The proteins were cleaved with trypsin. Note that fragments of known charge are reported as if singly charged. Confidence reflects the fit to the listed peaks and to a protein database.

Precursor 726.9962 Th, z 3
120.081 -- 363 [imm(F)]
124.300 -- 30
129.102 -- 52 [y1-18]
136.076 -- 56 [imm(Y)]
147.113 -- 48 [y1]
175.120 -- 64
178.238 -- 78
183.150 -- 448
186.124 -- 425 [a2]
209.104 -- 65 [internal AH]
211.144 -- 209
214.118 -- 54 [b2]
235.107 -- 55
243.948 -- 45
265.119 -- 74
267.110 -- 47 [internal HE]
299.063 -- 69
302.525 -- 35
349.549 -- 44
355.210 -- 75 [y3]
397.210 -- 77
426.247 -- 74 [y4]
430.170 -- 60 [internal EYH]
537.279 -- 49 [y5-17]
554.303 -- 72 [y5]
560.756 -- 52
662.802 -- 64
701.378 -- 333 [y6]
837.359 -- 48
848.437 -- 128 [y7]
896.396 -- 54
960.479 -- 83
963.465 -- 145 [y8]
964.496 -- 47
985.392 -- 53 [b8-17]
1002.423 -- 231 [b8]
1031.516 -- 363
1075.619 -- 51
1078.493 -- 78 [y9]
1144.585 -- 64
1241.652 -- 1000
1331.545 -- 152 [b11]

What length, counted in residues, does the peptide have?
Residue count: 18.

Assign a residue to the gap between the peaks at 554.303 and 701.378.
Spacing 147.075 -> phenylalanine (F), residue mass 147.068.

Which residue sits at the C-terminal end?
It is lysine (K).

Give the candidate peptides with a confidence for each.
NVEYHETEVDDFFQAHAK
Match probability: 99%
Not ruled out: nothing close

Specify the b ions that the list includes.
b2, b8 and b11.

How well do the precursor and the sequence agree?
m/z (calc) = 726.9957; error = +0.6 ppm.

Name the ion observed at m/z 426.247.
Ion y4 is the peak at m/z 426.247: the last 4 residues (AHAK), charge 1+.

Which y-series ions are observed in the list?
y1, y3, y4, y5, y6, y7, y8 and y9.